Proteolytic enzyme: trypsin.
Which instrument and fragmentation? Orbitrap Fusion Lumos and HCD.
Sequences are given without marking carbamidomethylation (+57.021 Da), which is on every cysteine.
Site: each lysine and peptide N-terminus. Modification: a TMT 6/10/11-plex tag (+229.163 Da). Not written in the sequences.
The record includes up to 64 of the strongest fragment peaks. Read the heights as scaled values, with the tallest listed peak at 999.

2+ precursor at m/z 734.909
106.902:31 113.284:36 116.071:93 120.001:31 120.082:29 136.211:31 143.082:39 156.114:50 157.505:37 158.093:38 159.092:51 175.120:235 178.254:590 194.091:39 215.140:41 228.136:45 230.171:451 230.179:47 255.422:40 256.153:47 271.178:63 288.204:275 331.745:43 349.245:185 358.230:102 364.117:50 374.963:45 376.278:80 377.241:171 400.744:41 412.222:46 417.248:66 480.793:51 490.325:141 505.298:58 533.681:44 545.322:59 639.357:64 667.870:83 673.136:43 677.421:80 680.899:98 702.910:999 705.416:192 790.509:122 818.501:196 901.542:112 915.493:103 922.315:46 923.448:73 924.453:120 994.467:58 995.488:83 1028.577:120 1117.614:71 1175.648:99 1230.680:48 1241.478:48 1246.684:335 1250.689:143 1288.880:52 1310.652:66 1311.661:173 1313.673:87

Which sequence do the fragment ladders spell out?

From precursor m/z 734.909 and charge 2+, the neutral mass comes to 1467.803 Da.

y series, C-terminal residue first, counted from water plus a proton (19.018):
y1 175.120: +156.102 = R
y2 288.204: +113.084 = L/I
y3 417.248: +129.044 = E
End of the y ladder to MH+: 1051.56 = a stretch of undetermined residues

The b series goes from the N-terminus, and its starting value is a proton (1.007):
b1 377.241: +376.234 = F with the terminal +229.16
b2 490.325: +113.084 = L/I
b4 705.416: +215.091 = maybe N + T, or Q + S; order not shown
b5 818.501: +113.085 = L/I

b 818.501 plus y 417.248 differs from the neutral mass plus two protons by 234.07 = maybe M(+15.99) + S; order not shown

Together the steps give FL[215.091 Da]L[234.07 Da]ELR, with each open stretch written as its mass. I and L are not distinguished.

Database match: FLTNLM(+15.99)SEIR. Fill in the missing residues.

TN weighs 215.091, for the gap of 215.091.
M(+15.99)S weighs 234.067, for the gap of 234.07.
The peptide's calculated mass is 1467.796 Da.

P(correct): 99%
Matched peaks:
120.082	immonium F
158.093	y1-NH3
175.120	y1
230.171	tag ion
271.178	y2-NH3
288.204	y2
349.245	a1
364.117	int. M(+15.99)SE
377.241	b1
417.248	y3
490.325	b2
677.421	a4
702.910	parent-CH4SO²⁺
705.416	b4
790.509	a5
818.501	b5
901.542	b6-CH4SO
915.493	y8-CH4SO
1028.577	y9-CH4SO
1117.614	b8-CH4SO